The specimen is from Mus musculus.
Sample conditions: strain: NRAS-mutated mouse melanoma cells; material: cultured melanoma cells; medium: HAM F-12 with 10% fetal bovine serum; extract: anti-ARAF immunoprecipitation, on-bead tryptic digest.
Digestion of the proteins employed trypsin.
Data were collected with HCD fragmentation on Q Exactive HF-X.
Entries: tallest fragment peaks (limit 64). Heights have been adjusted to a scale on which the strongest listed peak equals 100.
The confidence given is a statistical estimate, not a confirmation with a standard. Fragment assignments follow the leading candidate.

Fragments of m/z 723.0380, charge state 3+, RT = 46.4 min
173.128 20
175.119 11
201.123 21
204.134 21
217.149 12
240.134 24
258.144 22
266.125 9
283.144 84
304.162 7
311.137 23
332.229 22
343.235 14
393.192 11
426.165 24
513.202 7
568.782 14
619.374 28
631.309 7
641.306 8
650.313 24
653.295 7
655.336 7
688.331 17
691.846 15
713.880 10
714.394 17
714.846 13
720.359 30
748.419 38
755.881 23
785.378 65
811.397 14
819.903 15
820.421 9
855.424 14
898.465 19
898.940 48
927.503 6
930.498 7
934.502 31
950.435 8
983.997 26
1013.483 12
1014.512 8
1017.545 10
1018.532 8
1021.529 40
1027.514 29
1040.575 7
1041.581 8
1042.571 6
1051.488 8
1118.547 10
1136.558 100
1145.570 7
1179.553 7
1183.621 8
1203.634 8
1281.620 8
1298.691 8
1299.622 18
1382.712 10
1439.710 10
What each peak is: {"y(1) +R": 175.119, "y(2) +E": 304.162, "y(5) +PTE": 631.309, "y(6) +G": 688.331, "y(7) +P": 785.378, "y(7)++": 393.192, "y(8) +L": 898.465, "y(9) +D": 1013.483, "y(13)++": 691.846, "y(14) +G": 1439.710, "y(14)++": 720.359, "y(15)++ +A": 755.881, "y(16)++ +Q": 819.903, "y(17)++ +A": 855.424, "y(18)++ +S": 898.940, "y(20)++ +GL": 983.997, "y(21)++ +S": 1027.514, "b(2) +LS": 201.123, "b(3) +G": 258.144, "b(15)": 1382.712, "y(16)-NH3++": 811.397, "b(3)-H2O": 240.134, "a(2)": 173.128}
Assignment: LSGLSAQAGPSGKDLPGPTEER - confident
Mass error: +0.2 ppm
Bonds covered: 16 of 21
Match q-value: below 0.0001
Source protein: Calcineurin-binding protein cabin-1 (Cabin1, G3X8Q1)
Protein's organism: Mus musculus
Observed mass: 2166.092 Da